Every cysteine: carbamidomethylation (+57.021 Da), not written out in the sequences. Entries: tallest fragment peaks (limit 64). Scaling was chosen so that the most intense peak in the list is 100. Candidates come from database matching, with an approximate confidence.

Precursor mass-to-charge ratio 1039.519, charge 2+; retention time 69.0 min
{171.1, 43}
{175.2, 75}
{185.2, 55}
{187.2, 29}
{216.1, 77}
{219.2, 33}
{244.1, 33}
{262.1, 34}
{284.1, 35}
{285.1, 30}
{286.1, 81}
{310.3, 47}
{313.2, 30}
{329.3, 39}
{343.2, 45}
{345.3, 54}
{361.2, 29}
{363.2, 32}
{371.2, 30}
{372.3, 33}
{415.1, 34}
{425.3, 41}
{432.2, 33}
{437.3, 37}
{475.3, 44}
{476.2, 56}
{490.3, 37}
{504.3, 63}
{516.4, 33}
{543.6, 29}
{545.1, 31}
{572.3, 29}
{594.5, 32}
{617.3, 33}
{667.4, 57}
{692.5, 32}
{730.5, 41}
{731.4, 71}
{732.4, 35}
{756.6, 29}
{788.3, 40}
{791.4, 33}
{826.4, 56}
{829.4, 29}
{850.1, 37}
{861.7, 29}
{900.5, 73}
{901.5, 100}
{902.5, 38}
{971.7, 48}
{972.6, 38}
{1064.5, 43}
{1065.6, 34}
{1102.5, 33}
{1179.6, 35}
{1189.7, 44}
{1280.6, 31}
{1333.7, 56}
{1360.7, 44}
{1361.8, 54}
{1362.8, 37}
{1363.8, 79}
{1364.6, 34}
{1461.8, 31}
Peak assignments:
ion	m/z
y1 +R	175.2
y3 +AV	345.3
y6 +FAE	692.5
y7 +H	829.4
y8 +A	900.5
y10 +TT	1102.5
y11 +S	1189.7
y13 +GS	1333.7
y13 2+	667.4
y15 +GA	1461.8
y15 2+	731.4
y17 2+ +FL	861.7
b2 +LG	171.1
b3 +D	286.1
b5 +AF	504.3
b6 +L	617.3
Candidates, best first:
1. LGDAFLGAGSSTTAHFAEAVR, probability 99%
Modified residues: none
Explained intensity: 29%
Cleavages seen: 13 of 20

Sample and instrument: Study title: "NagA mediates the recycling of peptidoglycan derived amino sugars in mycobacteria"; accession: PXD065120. Organism(s): Mycolicibacterium smegmatis. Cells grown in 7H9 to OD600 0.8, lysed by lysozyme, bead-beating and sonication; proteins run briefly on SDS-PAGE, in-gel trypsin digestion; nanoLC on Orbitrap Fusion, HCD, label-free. Sample conditions: material: whole cells; medium: Middlebrook 7H9; time: mid-exponential phase (OD600 0.8); genotype: wild type. Enzymatic digestion was performed using trypsin. Note that the instrument was Orbitrap Fusion. Fragment tolerance: 0.5 m/z.